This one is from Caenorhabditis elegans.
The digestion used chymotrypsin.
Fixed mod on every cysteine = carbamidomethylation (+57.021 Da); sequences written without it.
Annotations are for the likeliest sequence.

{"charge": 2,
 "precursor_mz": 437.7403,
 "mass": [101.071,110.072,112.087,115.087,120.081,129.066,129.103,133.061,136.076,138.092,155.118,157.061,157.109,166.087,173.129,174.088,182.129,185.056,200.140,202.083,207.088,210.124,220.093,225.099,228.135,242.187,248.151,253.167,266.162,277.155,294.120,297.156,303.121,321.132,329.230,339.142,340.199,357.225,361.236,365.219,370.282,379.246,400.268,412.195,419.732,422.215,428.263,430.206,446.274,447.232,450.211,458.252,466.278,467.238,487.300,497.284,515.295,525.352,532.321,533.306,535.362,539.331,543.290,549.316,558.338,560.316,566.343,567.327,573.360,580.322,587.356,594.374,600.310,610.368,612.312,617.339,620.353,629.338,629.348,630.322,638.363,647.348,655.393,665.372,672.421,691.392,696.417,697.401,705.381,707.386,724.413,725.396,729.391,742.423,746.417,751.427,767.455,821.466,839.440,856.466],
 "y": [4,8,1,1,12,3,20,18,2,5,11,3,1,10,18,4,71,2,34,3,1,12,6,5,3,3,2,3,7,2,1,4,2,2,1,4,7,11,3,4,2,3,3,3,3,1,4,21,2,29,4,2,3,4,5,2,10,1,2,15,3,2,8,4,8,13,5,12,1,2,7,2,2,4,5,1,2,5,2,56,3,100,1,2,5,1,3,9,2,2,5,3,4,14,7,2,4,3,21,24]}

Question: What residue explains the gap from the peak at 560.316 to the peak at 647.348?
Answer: The gap comes to 87.032. The residue that fits is serine (S), residue mass 87.032.

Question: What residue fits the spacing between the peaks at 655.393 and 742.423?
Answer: Subtraction gives 87.030, which matches the residue mass of serine (S) (87.032).

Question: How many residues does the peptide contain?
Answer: 8 residues long.

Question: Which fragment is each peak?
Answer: 647.348: y(6) | 630.322: y(6)-NH3 | 200.140: a(2) | 447.232: y(4) | 430.206: y(4)-NH3 | 133.061: y(1) | 742.423: b(7) | 560.316: y(5) | 210.124: b(2)-H2O | 567.327: b(5)-NH3 | 357.225: internal SIR | 543.290: y(5)-NH3 | 746.417: y(7) | 220.093: y(2) | 724.413: b(7)-H2O | 566.343: b(5)-H2O | 629.338: y(6)-H2O | 729.391: y(7)-NH3 | 297.156: b(3)-H2O | 428.263: internal SIRA | 101.071: a(1) | 725.396: b(7)-NH3 | 228.135: b(2) | 638.363: b(6)-NH3 | 202.083: y(2)-H2O | 655.393: b(6) | 112.087: immonium R-NH3

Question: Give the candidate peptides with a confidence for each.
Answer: QVSIRASN (confidence 99%)

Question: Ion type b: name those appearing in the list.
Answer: b2, b6 and b7.

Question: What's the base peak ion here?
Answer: At m/z 647.348: y(6), corresponding to the last 6 residues (SIRASN), charge 1+.

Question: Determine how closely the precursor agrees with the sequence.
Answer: Calc. m/z 437.7407, error -0.9 ppm.

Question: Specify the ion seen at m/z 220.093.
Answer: The peak at m/z 220.093 belongs to y(2), i.e. the last 2 residues (SN), charge 1+.